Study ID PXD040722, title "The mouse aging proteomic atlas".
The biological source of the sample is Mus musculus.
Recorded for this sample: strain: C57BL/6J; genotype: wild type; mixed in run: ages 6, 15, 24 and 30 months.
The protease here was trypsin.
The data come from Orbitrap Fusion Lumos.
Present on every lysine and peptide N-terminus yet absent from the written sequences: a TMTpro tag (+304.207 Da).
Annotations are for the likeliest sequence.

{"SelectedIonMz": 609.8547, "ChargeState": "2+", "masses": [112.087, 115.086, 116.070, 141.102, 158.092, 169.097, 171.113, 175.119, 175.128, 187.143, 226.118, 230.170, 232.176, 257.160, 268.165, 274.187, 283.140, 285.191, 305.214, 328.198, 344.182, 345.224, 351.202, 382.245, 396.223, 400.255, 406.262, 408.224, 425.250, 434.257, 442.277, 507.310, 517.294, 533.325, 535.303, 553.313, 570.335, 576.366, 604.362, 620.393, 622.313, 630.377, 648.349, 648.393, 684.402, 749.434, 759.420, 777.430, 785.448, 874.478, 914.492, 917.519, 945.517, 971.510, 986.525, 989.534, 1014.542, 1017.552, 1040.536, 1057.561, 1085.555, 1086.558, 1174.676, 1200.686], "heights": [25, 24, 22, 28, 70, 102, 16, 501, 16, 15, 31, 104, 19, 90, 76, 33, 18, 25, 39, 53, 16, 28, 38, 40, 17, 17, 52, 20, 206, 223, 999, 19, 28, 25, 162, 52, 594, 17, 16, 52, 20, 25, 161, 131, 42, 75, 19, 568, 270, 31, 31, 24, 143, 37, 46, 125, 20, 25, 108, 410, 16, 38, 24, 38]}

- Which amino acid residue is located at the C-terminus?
  Arginine [R].

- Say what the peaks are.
  y1 +R = 175.119, y2 +V = 274.187, y3 +A = 345.224, y4 +P = 442.277, y6 +IE = 684.402, y7 +T = 785.448, b1 +E = 434.257, b2 +T = 535.303, b3 +I = 648.393, b4 +E = 777.430, b5 +P = 874.478, b6 +A = 945.517, y1-NH3 = 158.092, y2-NH3 = 257.160, y3-NH3 = 328.198, y4-NH3 = 425.250, y5-H2O = 553.313, b2-H2O = 517.294, b3-H2O = 630.377, b4-H2O = 759.420, a1 = 406.262, a2 = 507.310, a3 = 620.393, a4 = 749.434, a6 = 917.519, internal-PA-CO = 141.102, internal-PA = 169.097, internal-AV = 171.113, internal-PAV = 268.165, internal-TIE = 344.182, imm. R-NH3 = 112.087, tag ion = 305.214

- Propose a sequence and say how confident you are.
  ETIEPAVR 99%